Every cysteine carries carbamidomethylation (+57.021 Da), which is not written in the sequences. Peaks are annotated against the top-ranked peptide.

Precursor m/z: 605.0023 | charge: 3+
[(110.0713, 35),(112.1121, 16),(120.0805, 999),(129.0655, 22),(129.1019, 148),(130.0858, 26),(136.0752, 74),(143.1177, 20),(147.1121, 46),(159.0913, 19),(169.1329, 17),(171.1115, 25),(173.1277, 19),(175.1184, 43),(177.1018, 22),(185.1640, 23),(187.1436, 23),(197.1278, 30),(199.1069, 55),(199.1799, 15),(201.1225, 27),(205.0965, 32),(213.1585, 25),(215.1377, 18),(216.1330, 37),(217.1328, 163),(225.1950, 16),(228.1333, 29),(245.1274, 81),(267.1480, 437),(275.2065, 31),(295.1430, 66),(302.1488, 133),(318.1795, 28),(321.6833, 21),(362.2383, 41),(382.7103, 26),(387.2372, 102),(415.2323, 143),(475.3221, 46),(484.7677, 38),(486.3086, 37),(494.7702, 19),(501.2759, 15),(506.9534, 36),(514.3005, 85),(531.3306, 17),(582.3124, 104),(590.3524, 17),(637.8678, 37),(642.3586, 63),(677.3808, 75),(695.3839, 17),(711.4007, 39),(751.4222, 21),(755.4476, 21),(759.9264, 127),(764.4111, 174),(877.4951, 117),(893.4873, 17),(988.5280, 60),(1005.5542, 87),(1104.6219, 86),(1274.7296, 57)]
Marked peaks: 147.1121: y1+; 275.2065: y2+; 362.2383: y3+; 475.3221: y4+; 590.3524: y5+; 677.3808: y6+; 764.4111: y7+; 382.7103: y7++; 877.4951: y8+; 1005.5542: y9+; 1104.6219: y10+; 1274.7296: y12+; 637.8678: y12++; 711.4007: y13++; 759.9264: y14++; 506.9534: y14+++; 295.1430: b2+; 129.1019: y1-H2O+; 130.0858: y1-NH3+; 988.5280: y9-NH3+; 494.7702: y9-NH3++; 267.1480: a2+; 143.1177: int. GL-CO; 171.1115: int. GL; 173.1277: int. LS-CO; 177.1018: int. FG-CO; 185.1640: int. LV-CO; 201.1225: int. LS; 205.0965: int. FG; 213.1585: int. LV; 216.1330: int. SK; 217.1328: int. FP-CO; 228.1333: int. VQ; 245.1274: int. FP; 302.1488: int. PFG; 318.1795: int. FGL; 415.2323: int. PFGL; 514.3005: int. PFGLV; 642.3586: int. PFGLVQ; 120.0805: Imm-F
Match: FFPFGLVQLSSDLSKK (99%)
Modifications: none | Formula: C87H133N19O23 | Theoretical neutral mass: 1811.9822 Da | Precursor mass error: +1.6 ppm | Explained intensity: 82% | Bond coverage: 13 of 15 | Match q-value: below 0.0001 | Organism: Homo sapiens | Precursor neutral mass: 1811.985 Da

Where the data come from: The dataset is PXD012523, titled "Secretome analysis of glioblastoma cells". The sample was sourced from Homo sapiens. The sample: strain: LN308 glioblastoma cell line; material: conditioned medium (secretome); medium: serum-free DMEM; extract: ethanol-precipitated proteins, tryptic digest. Cleavage enzyme: trypsin. Spectra were recorded on Q Exactive using HCD fragmentation.